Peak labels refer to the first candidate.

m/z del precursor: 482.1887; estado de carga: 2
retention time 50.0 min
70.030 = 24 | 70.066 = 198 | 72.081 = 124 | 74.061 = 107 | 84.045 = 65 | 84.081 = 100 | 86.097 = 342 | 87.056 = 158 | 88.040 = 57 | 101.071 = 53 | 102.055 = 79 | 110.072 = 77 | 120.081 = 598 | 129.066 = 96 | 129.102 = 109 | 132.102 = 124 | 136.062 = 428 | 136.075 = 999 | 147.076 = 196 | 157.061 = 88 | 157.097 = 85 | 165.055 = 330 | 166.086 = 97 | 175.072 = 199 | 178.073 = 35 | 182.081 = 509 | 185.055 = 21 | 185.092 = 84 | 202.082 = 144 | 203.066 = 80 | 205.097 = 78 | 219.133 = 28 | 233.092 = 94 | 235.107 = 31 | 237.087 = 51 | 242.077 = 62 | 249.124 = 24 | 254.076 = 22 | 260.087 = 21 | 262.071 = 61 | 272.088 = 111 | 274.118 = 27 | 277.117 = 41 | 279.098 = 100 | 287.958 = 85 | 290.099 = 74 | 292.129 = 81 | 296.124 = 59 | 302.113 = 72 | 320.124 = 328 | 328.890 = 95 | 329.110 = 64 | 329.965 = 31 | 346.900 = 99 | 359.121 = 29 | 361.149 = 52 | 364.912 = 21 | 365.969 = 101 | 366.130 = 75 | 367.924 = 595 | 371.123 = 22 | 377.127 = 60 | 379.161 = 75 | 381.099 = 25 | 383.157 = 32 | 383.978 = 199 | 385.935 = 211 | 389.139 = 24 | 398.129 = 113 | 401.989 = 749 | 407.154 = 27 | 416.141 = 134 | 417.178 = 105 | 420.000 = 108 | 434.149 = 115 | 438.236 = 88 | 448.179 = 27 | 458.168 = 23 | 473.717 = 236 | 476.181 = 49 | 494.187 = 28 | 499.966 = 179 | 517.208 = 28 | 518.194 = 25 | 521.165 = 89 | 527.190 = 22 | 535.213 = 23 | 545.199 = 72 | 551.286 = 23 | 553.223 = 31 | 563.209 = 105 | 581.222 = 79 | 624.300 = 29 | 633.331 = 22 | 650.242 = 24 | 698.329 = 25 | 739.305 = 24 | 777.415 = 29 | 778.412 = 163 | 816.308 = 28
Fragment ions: [(182.081, "y1"), (296.124, "y2"), (383.157, "y3"), (175.072, "b2"), (290.099, "b3"), (377.127, "b4"), (434.149, "b5"), (581.222, "b6"), (279.098, "y2-NH3"), (366.130, "y3-NH3"), (157.061, "b2-H2O"), (272.088, "b3-H2O"), (359.121, "b4-H2O"), (416.141, "b5-H2O"), (563.209, "b6-H2O"), (650.242, "b7-H2O"), (147.076, "a2"), (553.223, "a6"), (242.077, "int DSG-H2O"), (260.087, "int DSG"), (274.118, "int SGF-H2O"), (292.129, "int SGF"), (379.161, "int SGFS"), (407.154, "int DSGF"), (87.056, "Imm-N"), (88.040, "Imm-D"), (120.081, "Imm-F"), (136.075, "Imm-Y")]
Candidate: SSDSGFSNY (near certain, 99%)
Mods: none | Calculated monoisotopic mass: 962.3618 Da | Protein's organism: Homo sapiens | Precursor neutral mass: 962.363 Da

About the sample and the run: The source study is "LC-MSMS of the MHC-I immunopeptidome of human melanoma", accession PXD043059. Sample species: Homo sapiens. Conditions of this sample: extract: MHC class I immunoprecipitated peptides. No protease was added before measurement. Spectra from orbitrap.